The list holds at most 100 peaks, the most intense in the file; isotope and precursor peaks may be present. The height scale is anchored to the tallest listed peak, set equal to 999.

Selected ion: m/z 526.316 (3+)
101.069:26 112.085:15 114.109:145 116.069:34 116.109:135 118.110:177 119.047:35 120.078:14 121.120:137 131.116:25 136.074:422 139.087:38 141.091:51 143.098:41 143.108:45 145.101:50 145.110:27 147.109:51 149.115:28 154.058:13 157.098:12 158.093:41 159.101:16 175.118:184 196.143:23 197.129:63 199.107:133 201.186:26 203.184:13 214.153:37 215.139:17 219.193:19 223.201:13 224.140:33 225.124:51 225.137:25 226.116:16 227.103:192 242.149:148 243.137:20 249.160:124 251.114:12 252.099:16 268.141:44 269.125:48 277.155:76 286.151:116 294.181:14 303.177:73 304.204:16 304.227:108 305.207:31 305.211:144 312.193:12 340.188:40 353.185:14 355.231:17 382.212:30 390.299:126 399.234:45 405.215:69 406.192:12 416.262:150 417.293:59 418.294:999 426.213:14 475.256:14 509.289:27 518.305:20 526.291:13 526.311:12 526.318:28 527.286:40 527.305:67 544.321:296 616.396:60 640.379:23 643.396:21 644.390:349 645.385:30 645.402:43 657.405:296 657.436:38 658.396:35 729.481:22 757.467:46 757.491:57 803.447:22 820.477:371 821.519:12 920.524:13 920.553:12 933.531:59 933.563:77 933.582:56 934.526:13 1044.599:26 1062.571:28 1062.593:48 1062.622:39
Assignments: 175.12 y_1, 303.18 y_2, 416.26 y_3, 544.32 y_4, 657.41 y_5, 820.48 y_6, 933.56 y_7, 1062.59 y_8, 418.29 b_1, 644.39 b_3, 757.47 b_4, 920.55 b_5, 158.09 y_1-NH3, 286.15 y_2-NH3, 399.23 y_3-NH3, 526.31 y_4-H2O, 640.38 y_5-NH3, 803.45 y_6-NH3, 1044.60 y_8-H2O, 390.30 a_1, 616.40 a_3, 729.48 a_4, 526.32 parent+++, 199.11 internal-PE-CO, 214.15 internal-LQ-CO, 227.10 internal-PE, 242.15 internal-LQ, 249.16 internal-IY-CO, 277.16 internal-IY, 340.19 internal-PEI, 355.23 internal-LQL, 405.22 internal-YLQ, 101.07 imm(Q), 136.07 imm(Y), 305.21 cleaved tag, 114.11 reporter, 116.11 reporter, 118.11 reporter, 121.12 reporter
Sequence: [iTRAQ8plex]-LPEIYLQLQR 99%
Modifications: an iTRAQ 8-plex tag on the N-terminus
Elemental formula: C66[13C]7H121N18[15N]O19
Calculated monoisotopic mass: 1575.9291 Da
Matched intensity: 74%
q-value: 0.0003
From protein: EH domain containing 4 (EHD4, A0ABI7XMM9)
Position in protein: 367-376
Residues whose order the peaks leave open: none

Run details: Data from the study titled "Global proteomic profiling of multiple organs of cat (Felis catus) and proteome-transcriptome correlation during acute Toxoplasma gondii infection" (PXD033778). The material is from Felis catus. Conditions of this sample: time: 7 days post-infection. Enzyme used for proteolysis: trypsin. Analysis was carried out on TripleTOF 5600.